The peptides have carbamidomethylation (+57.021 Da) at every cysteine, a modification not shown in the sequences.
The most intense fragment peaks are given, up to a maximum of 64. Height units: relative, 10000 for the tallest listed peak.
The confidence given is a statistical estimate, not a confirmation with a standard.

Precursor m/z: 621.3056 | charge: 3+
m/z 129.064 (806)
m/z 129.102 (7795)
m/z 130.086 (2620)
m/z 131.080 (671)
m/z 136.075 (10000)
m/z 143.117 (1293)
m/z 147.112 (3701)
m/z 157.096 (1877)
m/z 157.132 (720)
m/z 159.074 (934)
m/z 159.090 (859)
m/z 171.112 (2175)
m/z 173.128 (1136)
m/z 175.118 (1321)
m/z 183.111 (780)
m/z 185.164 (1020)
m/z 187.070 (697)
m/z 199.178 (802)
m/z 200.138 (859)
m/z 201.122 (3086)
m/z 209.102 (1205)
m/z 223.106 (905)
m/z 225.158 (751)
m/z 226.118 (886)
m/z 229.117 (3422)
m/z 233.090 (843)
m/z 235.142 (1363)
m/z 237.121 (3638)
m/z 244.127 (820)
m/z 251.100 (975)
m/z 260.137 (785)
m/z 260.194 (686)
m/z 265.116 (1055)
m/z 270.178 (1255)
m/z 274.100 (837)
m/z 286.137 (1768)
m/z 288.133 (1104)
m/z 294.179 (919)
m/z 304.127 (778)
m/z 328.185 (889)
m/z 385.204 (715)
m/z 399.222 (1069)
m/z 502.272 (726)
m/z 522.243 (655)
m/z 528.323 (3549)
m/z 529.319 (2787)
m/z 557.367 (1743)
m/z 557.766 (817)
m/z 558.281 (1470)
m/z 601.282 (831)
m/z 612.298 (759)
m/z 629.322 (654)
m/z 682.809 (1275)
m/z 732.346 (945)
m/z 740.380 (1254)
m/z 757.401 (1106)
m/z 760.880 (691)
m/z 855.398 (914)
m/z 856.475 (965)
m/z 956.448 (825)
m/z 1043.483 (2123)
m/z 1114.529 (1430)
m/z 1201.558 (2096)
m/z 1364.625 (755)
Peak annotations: y1 +K = 147.11, y4 +FAH = 502.27, y6 +TH = 740.38, y7 +D = 855.40, y8 +T = 956.45, y9 +S = 1043.48, y9 2+ = 522.24, y10 +A = 1114.53, y10 2+ = 557.77, y11 +S = 1201.56, y11 2+ = 601.28, y12 +Y = 1364.63, y12 2+ = 682.81, y13 2+ +V = 732.35, b2 +LG = 171.11, b3 +V = 270.18, b4 +E = 399.22, y1-H2O = 129.10, y1-NH3 = 130.09, a2 = 143.12, internal GVE = 286.14, internal VEV = 328.19, internal GVEV = 385.20, immonium Y = 136.08
Potential peptides: {"LGVEVYSASTDTHFAHK": "very high, 99%"}
Molecular formula: C83H124N22O27
Explained intensity: 49%
Backbone bonds with an ion: 12 of 16
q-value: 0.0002
Precursor neutral mass: 1860.895 Da

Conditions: enzyme=trypsin. Fragment spectra were generated by HCD and measured on Q Exactive Plus.